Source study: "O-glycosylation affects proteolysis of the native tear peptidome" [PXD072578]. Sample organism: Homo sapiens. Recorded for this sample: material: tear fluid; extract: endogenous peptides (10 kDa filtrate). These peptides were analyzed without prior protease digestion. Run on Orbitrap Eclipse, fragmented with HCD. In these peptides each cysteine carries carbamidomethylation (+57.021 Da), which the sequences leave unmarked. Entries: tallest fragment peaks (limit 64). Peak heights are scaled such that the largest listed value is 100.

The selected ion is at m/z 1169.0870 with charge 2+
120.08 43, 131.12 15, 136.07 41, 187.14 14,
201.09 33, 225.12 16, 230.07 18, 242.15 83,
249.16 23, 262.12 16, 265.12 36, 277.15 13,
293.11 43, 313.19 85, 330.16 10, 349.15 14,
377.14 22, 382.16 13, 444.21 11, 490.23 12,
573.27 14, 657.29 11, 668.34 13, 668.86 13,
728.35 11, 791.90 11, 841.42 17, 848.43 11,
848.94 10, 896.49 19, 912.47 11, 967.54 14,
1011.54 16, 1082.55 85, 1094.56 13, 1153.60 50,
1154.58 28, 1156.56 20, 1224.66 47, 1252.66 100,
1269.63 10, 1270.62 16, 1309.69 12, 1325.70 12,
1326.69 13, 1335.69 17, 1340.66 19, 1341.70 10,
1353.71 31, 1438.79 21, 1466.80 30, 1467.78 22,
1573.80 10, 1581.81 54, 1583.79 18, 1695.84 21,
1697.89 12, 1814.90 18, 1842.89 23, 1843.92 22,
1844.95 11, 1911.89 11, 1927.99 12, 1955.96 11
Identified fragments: 382.16 y3, 1911.89 y18, 242.15 b2, 313.19 b3, 896.49 b8, 967.54 b9, 1082.55 b10, 1153.60 b11, 1252.66 b12, 1353.71 b13, 1466.80 b14, 1581.81 b15, 1695.84 b17, 848.43 b17^2, 1842.89 b18, 201.09 y2-H2O, 225.12 b2-NH3, 1335.69 b13-H2O, 668.34 b13-H2O^2, 1224.66 a12, 1438.79 a14, 230.07 int DGG, 249.16 int IY-CO, 262.12 int GGF, 265.12 int YE-CO, 277.15 int IY, 293.11 int YE, 330.16 int TLD, 377.14 int DGGF, 120.08 F immonium, 136.07 Y immonium
Candidates, best first:
1. IQAIAENRADAVTLDGGFIYEA (very strong, 99%)
Modifications: none | Theoretical neutral mass: 2336.1648 Da | Precursor error: -2.3 ppm | Share of listed intensity explained: 69% | Cleavages seen: 14 of 21 | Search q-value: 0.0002 | Protein: Lactotransferrin (LTF, P02788) | Position in protein: 65-86 | Organism: Homo sapiens | Neutral mass: 2336.159 Da | Order not shown by the fragments: I1-Q2, A5-R8, Y20-A22